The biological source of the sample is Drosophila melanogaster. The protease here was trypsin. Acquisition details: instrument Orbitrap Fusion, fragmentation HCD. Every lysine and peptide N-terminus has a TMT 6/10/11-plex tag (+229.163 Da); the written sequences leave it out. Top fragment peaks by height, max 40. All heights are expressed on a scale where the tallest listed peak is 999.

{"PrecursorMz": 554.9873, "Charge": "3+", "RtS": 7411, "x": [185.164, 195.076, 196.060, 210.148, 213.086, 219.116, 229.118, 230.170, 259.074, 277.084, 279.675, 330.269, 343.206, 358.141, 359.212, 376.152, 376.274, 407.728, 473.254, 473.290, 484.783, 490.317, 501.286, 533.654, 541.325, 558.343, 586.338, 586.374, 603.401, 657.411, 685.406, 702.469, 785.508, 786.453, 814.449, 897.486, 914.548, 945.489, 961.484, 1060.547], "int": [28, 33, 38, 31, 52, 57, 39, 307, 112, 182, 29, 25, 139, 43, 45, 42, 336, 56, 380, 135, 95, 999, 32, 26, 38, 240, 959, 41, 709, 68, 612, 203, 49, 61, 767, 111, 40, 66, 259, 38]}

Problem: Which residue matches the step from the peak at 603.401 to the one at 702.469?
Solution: It works out to 99.068, which fits valine (V) (residue mass 99.068).

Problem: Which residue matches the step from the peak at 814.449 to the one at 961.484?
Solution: The match is methionine (M) with oxidation: gap 147.035, residue mass 147.035.

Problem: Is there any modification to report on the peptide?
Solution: Yes. What should be reported: oxidation on M6.

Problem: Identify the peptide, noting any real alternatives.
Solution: ENIVEM(ox)VLNK, very strong

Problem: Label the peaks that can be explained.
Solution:
- y2, 490.32
- b3, 586.34
- b5, 814.45
- y3, 603.40
- b4, 685.41
- b2, 473.25
- y1, 376.27
- cleaved tag, 230.17
- b6, 961.48
- a3, 558.34
- y4, 702.47
- internal EM(ox), 277.08
- y2-NH3, 473.29
- internal EM(ox)-H2O, 259.07
- b6-CH4SO, 897.49
- a4, 657.41
- a5, 786.45
- y5-CH4SO, 785.51
- b1, 359.21
- internal VEM(ox)-H2O, 358.14
- internal VEM(ox), 376.15
- y3-NH3, 586.37
- y6-CH4SO, 914.55
- internal VE, 229.12
- b7, 1060.55
- p-CH4SO^3, 533.65

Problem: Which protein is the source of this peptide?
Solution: Odorant binding protein 19b (Obp19b, E2DB84), residues 62 to 71.

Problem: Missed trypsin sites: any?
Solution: It has none.

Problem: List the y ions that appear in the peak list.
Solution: y1, y2, y3 and y4.